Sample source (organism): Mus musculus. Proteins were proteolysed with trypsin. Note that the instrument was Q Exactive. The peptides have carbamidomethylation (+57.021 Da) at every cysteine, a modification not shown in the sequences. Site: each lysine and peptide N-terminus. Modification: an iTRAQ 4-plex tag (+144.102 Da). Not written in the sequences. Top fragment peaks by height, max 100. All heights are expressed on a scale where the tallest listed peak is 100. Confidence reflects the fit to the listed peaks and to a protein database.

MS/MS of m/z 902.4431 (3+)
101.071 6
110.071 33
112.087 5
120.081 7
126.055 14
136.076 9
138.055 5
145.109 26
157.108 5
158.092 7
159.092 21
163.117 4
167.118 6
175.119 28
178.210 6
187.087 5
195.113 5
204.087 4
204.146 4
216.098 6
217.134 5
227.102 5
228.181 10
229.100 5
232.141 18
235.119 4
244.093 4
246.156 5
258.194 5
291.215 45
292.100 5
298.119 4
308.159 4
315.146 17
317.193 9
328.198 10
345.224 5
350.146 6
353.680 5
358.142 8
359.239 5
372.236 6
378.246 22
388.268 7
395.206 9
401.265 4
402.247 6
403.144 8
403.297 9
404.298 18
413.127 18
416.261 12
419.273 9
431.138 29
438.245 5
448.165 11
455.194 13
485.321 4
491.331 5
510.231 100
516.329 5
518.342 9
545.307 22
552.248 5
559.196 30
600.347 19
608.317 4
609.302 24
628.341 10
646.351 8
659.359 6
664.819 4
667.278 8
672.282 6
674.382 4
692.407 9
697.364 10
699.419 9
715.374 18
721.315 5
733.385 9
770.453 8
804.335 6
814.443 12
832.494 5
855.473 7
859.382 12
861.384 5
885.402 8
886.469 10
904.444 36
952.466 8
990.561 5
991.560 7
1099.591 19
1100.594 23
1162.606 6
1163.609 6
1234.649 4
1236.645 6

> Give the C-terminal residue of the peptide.
Lysine, K.

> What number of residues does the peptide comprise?
The peptide is 21 residues long.

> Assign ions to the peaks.
- 291.215: y_1 +K
- 378.246: y_2 +S
- 491.331: y_3 +I
- 692.407: y_5 +SN
- 855.473: y_6 +Y
- 1099.591: y_8 +PF
- 1236.645: y_9 +H
- 232.141: b_1 +S
- 395.206: b_2 +Y
- 510.231: b_3 +D
- 609.302: b_4 +V
- 204.146: a_1
- 350.146: int(PDH)
- 358.142: int(PME)
- 455.194: int(PPME)
- 552.248: int(PPPME)
- 667.278: int(PPMEPD)
- 110.071: Imm-H
- 120.081: Imm-F
- 136.076: Imm-Y
- 145.109: whole tag
- 1100.594: y_8 iso1

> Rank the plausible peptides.
1. SYDVPPPPMEPDHPFYSNISK	high, 99%